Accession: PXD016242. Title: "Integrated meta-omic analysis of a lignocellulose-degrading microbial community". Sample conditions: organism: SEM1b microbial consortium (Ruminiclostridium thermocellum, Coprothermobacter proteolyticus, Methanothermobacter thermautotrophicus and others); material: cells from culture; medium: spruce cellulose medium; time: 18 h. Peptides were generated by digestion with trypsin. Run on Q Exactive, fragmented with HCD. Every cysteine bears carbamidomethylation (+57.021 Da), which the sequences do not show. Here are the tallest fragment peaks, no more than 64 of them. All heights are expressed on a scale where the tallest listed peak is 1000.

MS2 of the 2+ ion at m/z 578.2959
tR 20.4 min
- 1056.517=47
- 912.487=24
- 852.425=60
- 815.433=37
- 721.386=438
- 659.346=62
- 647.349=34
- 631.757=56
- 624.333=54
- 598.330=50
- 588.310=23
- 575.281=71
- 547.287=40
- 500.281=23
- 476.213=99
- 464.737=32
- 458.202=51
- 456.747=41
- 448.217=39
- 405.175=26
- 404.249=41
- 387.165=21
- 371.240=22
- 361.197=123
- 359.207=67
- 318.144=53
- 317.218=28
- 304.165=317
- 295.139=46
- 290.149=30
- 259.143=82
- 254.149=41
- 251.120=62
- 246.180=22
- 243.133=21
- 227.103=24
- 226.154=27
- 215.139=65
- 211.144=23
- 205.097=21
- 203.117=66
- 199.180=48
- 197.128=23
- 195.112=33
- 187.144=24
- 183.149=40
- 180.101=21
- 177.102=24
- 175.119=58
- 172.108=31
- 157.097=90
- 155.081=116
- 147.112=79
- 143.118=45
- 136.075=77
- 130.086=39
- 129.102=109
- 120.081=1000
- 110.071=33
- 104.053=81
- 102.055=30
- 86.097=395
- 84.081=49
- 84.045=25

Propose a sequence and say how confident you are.
1. VGFMPGYSAVK - confident

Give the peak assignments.
120.081 [F immonium] | 721.386 [y7+] | 304.165 [b3+] | 361.197 [y7++] | 155.081 [PG internal] | 129.102 [a2+] | 476.213 [PGYSA internal] | 157.097 [b2+] | 104.053 [M immonium] | 147.112 [y1+] | 136.075 [Y immonium] | 575.281 [PGYSAV internal] | 852.425 [y8+] | 624.333 [y6+] | 318.144 [PGY internal] | 84.081 [K-NH3 immonium] | 1056.517 [y10+] | 404.249 [y4+] | 130.086 [y1-NH3+] | 317.218 [y3+] | 405.175 [PGYS internal] | 177.102 [GF-CO internal] | 246.180 [y2+] | 205.097 [GF internal]

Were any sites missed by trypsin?
None present.